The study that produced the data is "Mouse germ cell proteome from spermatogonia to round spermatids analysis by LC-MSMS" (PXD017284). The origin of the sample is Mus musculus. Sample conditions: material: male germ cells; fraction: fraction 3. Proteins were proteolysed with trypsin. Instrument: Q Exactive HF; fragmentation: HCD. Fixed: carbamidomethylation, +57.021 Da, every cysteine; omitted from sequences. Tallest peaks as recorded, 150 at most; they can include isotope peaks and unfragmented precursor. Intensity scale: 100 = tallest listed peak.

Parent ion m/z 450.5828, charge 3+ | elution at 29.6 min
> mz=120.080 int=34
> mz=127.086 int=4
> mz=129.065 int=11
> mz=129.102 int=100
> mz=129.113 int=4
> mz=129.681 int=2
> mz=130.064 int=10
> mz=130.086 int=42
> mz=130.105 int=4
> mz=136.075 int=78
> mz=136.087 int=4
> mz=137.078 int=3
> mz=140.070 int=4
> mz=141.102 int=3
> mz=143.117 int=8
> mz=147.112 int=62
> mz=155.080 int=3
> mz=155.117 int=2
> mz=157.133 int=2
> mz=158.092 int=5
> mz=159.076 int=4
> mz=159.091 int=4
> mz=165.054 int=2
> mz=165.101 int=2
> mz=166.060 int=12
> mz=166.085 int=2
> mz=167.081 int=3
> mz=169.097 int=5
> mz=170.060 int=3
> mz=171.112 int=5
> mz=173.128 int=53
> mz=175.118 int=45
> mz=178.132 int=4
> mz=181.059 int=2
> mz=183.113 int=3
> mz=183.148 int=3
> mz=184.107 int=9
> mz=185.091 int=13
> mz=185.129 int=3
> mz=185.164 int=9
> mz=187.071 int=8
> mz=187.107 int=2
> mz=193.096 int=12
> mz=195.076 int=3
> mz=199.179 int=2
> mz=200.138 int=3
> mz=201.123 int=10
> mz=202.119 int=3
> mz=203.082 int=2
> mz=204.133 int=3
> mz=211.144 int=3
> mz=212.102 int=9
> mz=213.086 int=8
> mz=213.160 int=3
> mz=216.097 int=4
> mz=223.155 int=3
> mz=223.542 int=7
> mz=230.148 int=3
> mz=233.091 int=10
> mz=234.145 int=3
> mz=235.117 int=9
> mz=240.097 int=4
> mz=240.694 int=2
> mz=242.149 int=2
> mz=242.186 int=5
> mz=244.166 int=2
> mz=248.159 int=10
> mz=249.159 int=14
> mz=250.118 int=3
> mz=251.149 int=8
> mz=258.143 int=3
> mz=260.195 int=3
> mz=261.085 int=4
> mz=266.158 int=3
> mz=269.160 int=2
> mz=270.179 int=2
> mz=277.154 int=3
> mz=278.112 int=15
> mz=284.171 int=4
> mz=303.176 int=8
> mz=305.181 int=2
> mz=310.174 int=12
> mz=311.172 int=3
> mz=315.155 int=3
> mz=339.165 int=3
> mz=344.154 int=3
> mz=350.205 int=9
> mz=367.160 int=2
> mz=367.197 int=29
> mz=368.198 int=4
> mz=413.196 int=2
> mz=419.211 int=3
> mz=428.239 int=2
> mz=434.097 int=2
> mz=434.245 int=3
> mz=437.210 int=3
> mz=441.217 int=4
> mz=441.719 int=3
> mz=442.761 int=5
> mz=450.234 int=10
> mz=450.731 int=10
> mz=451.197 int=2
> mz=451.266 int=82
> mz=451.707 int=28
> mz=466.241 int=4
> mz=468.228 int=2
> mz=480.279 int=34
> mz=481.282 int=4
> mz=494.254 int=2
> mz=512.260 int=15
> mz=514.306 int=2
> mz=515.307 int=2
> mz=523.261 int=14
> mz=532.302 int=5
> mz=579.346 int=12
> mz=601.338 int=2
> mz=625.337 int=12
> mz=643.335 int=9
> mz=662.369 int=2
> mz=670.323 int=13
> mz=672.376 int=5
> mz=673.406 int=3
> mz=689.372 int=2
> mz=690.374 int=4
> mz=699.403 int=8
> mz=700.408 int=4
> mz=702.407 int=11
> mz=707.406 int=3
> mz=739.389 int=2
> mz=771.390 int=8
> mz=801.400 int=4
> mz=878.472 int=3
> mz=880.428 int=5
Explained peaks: y1 (147.112) | y2 (310.174) | y3 (367.197) | y4 (480.279) | y5 (579.346) | y6 (707.406) | b2 (242.186) | b5++ (258.143) | b6 (643.335) | b7 (771.390) | y1-H2O (129.102) | y1-NH3 (130.086) | y6-NH3 (690.374) | b3-H2O++ (141.102) | internal VLG (270.179) | internal SQQ (344.154) | imm. Y (136.075) | imm. Y isotope (137.078) | y3 isotope (368.198) | y4 isotope (481.282)
Peptide matches:
1) LKGESQQVLGYK | 0.99
Modifications: none | Elemental formula: C60H100N16O19 | Precursor mass error: -6.3 ppm | Intensity explained: 35% | Observed mass: 1348.727 Da